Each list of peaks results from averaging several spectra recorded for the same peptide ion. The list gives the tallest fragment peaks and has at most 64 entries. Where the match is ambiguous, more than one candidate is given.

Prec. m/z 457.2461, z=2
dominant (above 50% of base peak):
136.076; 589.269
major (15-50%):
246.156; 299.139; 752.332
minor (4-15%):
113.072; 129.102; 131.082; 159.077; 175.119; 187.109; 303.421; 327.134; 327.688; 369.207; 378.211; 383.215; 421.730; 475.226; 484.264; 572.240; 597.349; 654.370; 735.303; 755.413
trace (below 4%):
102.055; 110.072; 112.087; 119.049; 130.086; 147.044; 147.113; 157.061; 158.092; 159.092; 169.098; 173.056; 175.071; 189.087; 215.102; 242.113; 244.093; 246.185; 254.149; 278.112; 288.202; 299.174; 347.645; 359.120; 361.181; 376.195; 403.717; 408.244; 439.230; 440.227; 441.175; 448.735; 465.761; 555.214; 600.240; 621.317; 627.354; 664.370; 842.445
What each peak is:
y1	175.119
y2	246.156
y3	383.215
y4	484.264
y5	597.349
y5++	299.174
y6	654.370
y6++	327.688
y7	755.413
y7++	378.211
y8	842.445
y8++	421.730
b2	159.077
y1-NH3	158.092
y7-H2O++	369.207
b3-H2O	242.113
b4-H2O	299.139
b8-H2O++	361.181
a2	131.082
precursor-NH3++	448.735
Imm-H	110.072
Imm-R-NH3	112.087
ID: ASTGLTHAR
Conf.: high
Other possibilities: none close
Mods: none; From protein: Putative lipoprotein YfiB (yfiB, P07021)

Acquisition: The sample was taken from Escherichia coli. Fragmentation | HCD.